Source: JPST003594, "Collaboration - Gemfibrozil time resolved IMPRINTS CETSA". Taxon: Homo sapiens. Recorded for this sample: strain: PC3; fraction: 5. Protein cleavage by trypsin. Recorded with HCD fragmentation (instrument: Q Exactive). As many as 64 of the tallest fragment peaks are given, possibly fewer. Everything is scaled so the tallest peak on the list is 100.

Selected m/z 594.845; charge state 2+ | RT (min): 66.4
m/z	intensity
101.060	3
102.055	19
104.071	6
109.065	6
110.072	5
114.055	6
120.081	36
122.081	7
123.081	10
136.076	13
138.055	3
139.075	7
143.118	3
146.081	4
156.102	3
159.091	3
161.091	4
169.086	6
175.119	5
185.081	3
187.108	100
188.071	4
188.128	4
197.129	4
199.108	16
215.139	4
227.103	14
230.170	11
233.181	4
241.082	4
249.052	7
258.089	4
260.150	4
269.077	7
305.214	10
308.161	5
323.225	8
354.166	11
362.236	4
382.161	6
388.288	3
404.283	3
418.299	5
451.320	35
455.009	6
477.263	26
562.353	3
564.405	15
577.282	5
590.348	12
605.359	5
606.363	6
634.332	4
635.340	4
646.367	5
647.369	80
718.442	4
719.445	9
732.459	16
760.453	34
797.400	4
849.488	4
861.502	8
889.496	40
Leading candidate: (tmtpro)-GDLGIEIPA [secure, 99%]
Modified residues: a TMTpro tag on the N-terminus
Backbone bonds with an ion: 7 of 8
Stretches of unproven order: P8-A9
Peak labels: 187.108 [y2], 362.236 [b1], 477.263 [b2], 590.348 [b3], 647.369 [b4], 760.453 [b5], 889.496 [b6], 562.353 [a3], 732.459 [a5], 861.502 [a6], 102.055 [imm. E], 305.214 [cleaved tag]